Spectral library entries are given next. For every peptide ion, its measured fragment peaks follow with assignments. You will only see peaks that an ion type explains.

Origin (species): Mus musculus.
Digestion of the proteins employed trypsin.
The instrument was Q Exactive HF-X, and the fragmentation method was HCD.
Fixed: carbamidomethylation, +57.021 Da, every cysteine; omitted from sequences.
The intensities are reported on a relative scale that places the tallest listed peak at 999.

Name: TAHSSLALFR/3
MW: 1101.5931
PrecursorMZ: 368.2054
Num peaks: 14
110.0717 27 imm(H)
120.0811 999 imm(F)
158.0922 24 y1-NH3
175.1193 135 y1
305.1618 18 y2-NH3
310.1513 15 b3
322.1876 97 y2
435.2722 108 y3
466.2038 28 b5-H2O
484.2158 21 b5
506.3101 75 y4
579.2895 24 b6-H2O
597.3000 17 b6
668.3362 14 b7
Probability: 0.99

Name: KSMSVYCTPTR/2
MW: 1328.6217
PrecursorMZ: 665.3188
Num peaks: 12
104.0530 242 imm(M)
133.0431 289 imm(C(cam))
175.1189 387 y1
634.2950 258 y5
656.3141 478 prec-H2O^2+
656.8105 662 prec-H2O^2+ M+1
797.3600 840 y6
896.4261 379 y7
897.4283 382 y7 M+1
983.4595 699 y8
1114.4952 342 y9
1201.5297 999 y10
Probability: 0.99

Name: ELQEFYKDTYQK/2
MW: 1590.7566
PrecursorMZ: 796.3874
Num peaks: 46
101.0715 875 imm(Q)
120.0809 122 imm(F)
129.1025 709 y1-H2O
130.0865 326 y1-NH3
136.0759 467 imm(Y)
147.1130 684 y1
215.1393 990 a2
225.1238 343 b2-H2O
242.1502 175 int. LQ
243.1334 226 b2
257.1613 259 y2-H2O
258.1086 474 int. QE
258.1447 444 y2-NH3
275.1721 312 y2
292.1316 135 int. YQ
353.1821 669 b3-H2O
371.1923 394 b3
405.1770 110 int. QEF
438.2356 175 y3
482.2246 368 b4-H2O
500.2356 307 b4
539.2822 520 y4
602.2845 102 y9-H2O^2+
611.2923 124 y9^2+
629.2946 171 b5-H2O
636.2983 105 y5-H2O
647.3018 153 b5
654.3103 464 y5
666.3173 481 y10-H2O^2+
666.8126 647 y10-NH3^2+
675.3221 450 y10^2+
731.8644 255 y11^2+
782.4073 493 y6
787.3817 999 prec-H2O^2+
928.4403 105 y7-NH3
945.4684 715 y7
1035.4794 125 b8-H2O
1053.4834 221 b8
1075.5042 175 y8-NH3
1092.5347 625 y8
1136.5291 95 b9-H2O
1154.5320 128 b9
1221.5798 514 y9
1317.6025 114 b10
1332.6090 120 y10-NH3
1349.6455 184 y10
Probability: 0.99

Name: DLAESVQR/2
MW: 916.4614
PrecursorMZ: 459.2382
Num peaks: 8
101.0717 93 imm(Q)
102.0554 106 imm(E)
175.1193 293 y1
201.1234 999 a2
229.1187 353 b2
489.2777 265 y4
618.3213 296 y5
689.3600 771 y6
Probability: 0.99